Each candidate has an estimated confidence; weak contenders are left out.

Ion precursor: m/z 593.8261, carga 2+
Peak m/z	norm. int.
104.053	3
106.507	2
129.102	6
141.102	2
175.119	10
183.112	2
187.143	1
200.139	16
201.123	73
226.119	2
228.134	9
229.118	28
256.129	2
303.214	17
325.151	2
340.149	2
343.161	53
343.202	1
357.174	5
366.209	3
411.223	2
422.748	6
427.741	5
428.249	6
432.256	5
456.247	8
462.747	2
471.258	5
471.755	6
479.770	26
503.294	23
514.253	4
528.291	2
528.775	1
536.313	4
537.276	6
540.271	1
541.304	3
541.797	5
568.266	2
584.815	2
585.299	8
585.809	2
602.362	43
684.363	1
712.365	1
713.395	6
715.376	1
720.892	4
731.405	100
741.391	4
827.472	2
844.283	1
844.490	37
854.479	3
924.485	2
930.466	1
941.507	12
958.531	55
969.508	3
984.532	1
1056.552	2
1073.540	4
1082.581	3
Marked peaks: 175.119 y1 +R, 303.214 y2 +K, 432.256 y3 +E, 503.294 y4 +A, 602.362 y5 +V, 731.405 y6 +E, 366.209 y6(2+), 844.490 y7 +I, 422.748 y7(2+), 958.531 y8 +N, 479.770 y8(2+), 536.313 y9(2+) +I, 229.118 b2 +DI, 343.161 b3 +N, 456.247 b4 +I, 684.363 b6 +EV, 713.395 y6-18, 941.507 y8-17, 471.258 y8-17(2+), 325.151 b3-18, 568.266 b5-17, 201.123 a2, 428.249 a4, 584.815 precursor-18(2+), 200.139 IN-28 internal, 228.134 IN internal
Putative IDs:
1. DINIEVAEKR (prob. 0.99)
Mods: none; Elemental formula: C50H87N15O18; Theoretical neutral mass: 1185.6354 Da; Precursor error: +1.9 ppm; Explained intensity: 84%; Protein: Outer membrane protein assembly factor BamA (Amuc_1053, B2UQZ4); Organism: Akkermansia muciniphila; Residues the ladder does not order: none

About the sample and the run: Organism(s): Akkermansia muciniphila ATCC BAA-835. Sample details: strain: MucT (ATCC BAA-835); material: cells; medium: basal medium; treatment: vehicle control; time: 12 h. Proteins were cut into peptides with trypsin. The measurements used Orbitrap Exploris 480 as the mass spectrometer and HCD for fragmentation.